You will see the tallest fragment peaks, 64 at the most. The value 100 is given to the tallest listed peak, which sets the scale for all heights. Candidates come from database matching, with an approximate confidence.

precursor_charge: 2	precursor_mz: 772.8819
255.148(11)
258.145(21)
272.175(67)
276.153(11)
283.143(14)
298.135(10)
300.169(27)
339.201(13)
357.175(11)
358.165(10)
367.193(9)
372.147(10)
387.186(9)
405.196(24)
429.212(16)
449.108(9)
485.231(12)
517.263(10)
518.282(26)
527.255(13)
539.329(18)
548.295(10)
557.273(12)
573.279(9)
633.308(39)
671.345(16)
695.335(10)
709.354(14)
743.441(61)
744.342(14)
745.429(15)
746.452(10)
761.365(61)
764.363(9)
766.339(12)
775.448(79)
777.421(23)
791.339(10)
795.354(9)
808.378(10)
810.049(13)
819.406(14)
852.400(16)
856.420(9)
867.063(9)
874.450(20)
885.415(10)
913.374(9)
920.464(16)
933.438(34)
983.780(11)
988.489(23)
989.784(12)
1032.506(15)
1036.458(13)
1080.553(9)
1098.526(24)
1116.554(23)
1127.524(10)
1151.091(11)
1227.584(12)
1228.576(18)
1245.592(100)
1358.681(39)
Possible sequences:
* WLEQNLQDIEEK, confident
Elemental formula: C68H105N17O24
Monoisotopic mass: 1543.7518 Da
Mass error: -1.7 ppm
Bonds covered: 10 of 11
Measured neutral mass: 1543.749 Da
Identified fragments:
y2	276.153
y3	405.196
y4	518.282
y5	633.308
y6	761.365
y7	874.450
y8	988.489
y9	1116.554
y10	1245.592
y11	1358.681
b2	300.169
b3	429.212
b4	557.273
y2-18	258.145
y3-18	387.186
y6-17	744.342
y9-18	1098.526
y10-18	1227.584
y10-17	1228.576
a2	272.175
parent-17^2	764.363
int. LQD	357.175
int. LEQN	485.231

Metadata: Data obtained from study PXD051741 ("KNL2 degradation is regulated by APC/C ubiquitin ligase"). The biological source of the sample is Arabidopsis thaliana. Experimental condition: extract: IgG bead affinity purification, in-gel tryptic digest. Enzyme: trypsin. Instrument = maXis.